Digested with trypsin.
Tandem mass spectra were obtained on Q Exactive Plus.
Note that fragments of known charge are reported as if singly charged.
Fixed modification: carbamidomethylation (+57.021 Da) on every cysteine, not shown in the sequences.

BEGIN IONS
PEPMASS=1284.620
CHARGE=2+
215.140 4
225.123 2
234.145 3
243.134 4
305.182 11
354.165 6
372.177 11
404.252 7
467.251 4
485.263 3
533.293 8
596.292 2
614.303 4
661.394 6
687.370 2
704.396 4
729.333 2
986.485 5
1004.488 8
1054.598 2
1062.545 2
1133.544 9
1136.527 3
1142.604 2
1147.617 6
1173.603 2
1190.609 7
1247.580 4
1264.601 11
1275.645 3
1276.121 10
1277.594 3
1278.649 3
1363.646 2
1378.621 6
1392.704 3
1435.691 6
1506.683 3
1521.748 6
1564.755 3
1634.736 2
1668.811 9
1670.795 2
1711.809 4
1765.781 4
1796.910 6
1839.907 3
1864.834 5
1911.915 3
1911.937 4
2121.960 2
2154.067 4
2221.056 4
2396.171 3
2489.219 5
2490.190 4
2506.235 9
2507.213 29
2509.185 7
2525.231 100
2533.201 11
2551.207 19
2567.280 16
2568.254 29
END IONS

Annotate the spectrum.
215.140 is a2; 225.123 is b2-H2O; 234.145 is y2; 243.134 is b2; 305.182 is y3; 354.165 is b3-H2O; 372.177 is b3; 404.252 is y4; 467.251 is b4-H2O; 485.263 is b4; 533.293 is y5; 596.292 is b5-H2O; 614.303 is b5; 687.370 is y6-NH3; 704.396 is y6; 729.333 is b6; 986.485 is b8-H2O; 1004.488 is b8; 1133.544 is b9; 1173.603 is y11-NH3; 1190.609 is y11; 1247.580 is b10; 1276.121 is parent-NH3^2; 1378.621 is b11; 1435.691 is y13; 1506.683 is b13; 1564.755 is y14; 1634.736 is b14; 1711.809 is y15; 1765.781 is b15; 1839.907 is y16; 1864.834 is b16

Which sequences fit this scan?
EIELEDKFENMGAQMVK[Carbamyl]EVASK (confidence 0.90)

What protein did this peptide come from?
Chaperonin GroEL (groL, A0A3R9B5F7), residues 59 to 80; number of other genes with the same peptide: 2.

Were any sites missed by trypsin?
missed=1; after K7.